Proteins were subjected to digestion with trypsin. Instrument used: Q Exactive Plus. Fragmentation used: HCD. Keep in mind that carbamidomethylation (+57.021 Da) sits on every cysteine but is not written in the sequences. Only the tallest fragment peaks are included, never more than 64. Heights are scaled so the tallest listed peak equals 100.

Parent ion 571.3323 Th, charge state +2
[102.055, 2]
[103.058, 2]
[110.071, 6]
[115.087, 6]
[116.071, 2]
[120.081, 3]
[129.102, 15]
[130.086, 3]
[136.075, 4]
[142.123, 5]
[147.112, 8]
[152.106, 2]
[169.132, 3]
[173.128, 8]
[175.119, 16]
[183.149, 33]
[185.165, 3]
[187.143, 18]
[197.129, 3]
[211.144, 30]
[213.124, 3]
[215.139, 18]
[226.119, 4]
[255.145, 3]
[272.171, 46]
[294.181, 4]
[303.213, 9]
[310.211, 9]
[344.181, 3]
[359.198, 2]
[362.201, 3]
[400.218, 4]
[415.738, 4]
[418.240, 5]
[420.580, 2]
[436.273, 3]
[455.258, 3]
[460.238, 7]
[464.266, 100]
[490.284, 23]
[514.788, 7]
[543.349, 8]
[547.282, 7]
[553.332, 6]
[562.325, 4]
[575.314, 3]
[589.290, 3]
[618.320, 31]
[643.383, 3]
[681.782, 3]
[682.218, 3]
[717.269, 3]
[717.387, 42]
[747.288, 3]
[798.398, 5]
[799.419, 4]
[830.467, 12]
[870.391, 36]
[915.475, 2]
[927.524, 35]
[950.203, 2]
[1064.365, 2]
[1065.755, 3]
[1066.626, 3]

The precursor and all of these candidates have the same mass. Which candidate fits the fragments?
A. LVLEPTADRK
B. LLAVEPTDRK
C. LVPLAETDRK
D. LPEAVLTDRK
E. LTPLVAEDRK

E, namely LTPLVAEDRK. For the b and y ions, the match counts are 4 for A, 5 for B, 5 for C, 5 for D and 13 for E.

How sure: 99%
What each peak is: 464.266 [y8^2], 717.387 [y6], 927.524 [y8], 183.149 [int(PL-CO)], 618.320 [y5], 211.144 [int(PL)], 215.139 [b2], 187.143 [a2], 129.102 [y1-H2O], 830.467 [y7], 310.211 [int(PLV)], 303.213 [y2], 147.112 [y1], 547.282 [y4], 514.788 [y9^2], 418.240 [y3], 562.325 [prec-H2O^2], 415.738 [y7^2], 294.181 [b3-H2O], 455.258 [y8-H2O^2], 130.086 [y1-NH3], 197.129 [b2-H2O], 359.198 [y6^2], 102.055 [Imm-E]